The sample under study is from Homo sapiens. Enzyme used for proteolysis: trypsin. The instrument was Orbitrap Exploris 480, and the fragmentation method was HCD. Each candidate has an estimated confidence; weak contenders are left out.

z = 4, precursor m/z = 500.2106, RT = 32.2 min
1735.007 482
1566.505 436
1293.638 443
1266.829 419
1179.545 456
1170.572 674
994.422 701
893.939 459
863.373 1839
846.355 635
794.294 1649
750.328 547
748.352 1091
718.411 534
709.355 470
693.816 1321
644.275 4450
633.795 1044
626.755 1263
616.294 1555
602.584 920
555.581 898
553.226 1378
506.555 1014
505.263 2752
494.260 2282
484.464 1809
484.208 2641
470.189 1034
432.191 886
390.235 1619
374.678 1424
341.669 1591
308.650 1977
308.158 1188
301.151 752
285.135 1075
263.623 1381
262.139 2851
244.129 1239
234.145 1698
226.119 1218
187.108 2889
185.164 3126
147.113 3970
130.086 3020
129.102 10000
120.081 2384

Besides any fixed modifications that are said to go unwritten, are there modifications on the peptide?
Yes. Mods: oxidation on M1.

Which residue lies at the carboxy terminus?
Lysine, symbol K.

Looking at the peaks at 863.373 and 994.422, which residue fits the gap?
The peaks are 131.049 apart, matching methionine (M) with residue mass 131.040.

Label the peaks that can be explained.
147.113 -> y1+, 262.139 -> y2+, 390.235 -> y3+, 505.263 -> y4+, 748.352 -> y6+, 374.678 -> y6++, 863.373 -> y7+, 432.191 -> y7++, 994.422 -> y8+, 626.755 -> y10++, 506.555 -> y12+++, 555.581 -> y13+++, 129.102 -> y1-H2O+, 130.086 -> y1-NH3+, 244.129 -> y2-H2O+, 187.108 -> y3-NH3++, 616.294 -> y5-NH3+, 308.158 -> y5-H2O++, 308.650 -> y5-NH3++, 846.355 -> y7-NH3+, 553.226 -> y9-H2O++, 750.328 -> y12-H2O++, 285.135 -> int(FH), 120.081 -> Imm-F

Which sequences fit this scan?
{"M[Oxidation]ADFHKEEMDDQDKDK": "high"}